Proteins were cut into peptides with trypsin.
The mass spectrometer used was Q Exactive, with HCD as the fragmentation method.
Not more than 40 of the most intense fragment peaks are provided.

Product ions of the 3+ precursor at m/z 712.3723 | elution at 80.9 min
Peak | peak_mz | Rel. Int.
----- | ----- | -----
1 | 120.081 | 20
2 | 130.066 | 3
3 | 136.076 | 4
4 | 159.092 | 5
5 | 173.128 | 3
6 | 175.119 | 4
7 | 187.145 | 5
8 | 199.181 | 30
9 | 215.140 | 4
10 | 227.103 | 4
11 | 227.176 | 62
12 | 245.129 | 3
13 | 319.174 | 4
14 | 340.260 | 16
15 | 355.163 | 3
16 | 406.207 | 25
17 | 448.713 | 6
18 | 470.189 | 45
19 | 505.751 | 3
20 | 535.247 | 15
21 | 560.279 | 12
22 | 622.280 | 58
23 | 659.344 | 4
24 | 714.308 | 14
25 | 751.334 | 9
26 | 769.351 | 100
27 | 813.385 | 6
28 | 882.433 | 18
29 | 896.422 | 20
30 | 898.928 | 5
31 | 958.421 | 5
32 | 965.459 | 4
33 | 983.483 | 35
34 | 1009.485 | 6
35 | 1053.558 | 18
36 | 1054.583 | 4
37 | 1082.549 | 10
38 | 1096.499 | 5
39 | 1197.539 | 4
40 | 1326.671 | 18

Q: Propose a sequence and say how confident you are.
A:
- ILIPEGADPFVTLFSESSGR	firm, 99%

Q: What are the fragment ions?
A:
ion	m/z
y7	769.35
b2	227.18
y6	622.28
int. PEGAD	470.19
y9	983.48
a2	199.18
y4	406.21
imm. F	120.08
y12	1326.67
y8	882.43
b10	1053.56
b3	340.26
y5	535.25
y10	1082.55
y7-H2O	751.33
int. TL-CO	187.15
int. TL	215.14
int. PE	227.10
y3	319.17
y1	175.12
int. PF	245.13
int. PEGA	355.16